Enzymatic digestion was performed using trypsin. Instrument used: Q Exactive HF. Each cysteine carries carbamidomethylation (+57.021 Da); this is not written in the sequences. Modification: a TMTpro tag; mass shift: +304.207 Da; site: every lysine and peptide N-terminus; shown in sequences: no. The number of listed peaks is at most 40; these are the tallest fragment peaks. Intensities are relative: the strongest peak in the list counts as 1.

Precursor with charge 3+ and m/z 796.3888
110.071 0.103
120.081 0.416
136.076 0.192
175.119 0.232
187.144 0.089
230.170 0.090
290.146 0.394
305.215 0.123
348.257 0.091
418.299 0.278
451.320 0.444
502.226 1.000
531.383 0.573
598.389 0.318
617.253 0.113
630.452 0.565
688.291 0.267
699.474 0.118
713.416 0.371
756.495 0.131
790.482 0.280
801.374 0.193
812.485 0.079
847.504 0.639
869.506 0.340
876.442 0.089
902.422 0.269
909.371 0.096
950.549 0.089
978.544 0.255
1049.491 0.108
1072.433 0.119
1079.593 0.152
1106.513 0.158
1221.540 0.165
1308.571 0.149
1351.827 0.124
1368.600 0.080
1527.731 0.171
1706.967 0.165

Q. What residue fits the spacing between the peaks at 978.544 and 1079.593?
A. Between the peaks lies a gap of 101.049, matching threonine (T), for which the residue mass is 101.048.

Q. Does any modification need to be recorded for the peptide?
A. Yes. Modification list: deamidation on N9.

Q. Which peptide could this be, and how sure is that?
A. LLVCGMTSN[Deamidated]GFTIADPDDR, very high

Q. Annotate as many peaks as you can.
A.
120.081,imm(F)
175.119,y1
290.146,y2
305.215,intact tag
418.299,b1
502.226,y4
531.383,b2
617.253,y5
630.452,b3
688.291,y6
790.482,b4
801.374,y7
847.504,b5
902.422,y8
950.549,a6
978.544,b6
1049.491,y9
1079.593,b7
1106.513,y10
1221.540,y11
1308.571,y12

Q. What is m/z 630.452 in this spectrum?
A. The peak at m/z 630.452 comes from b3, that is, the first 3 residues (LLV), charge 1+.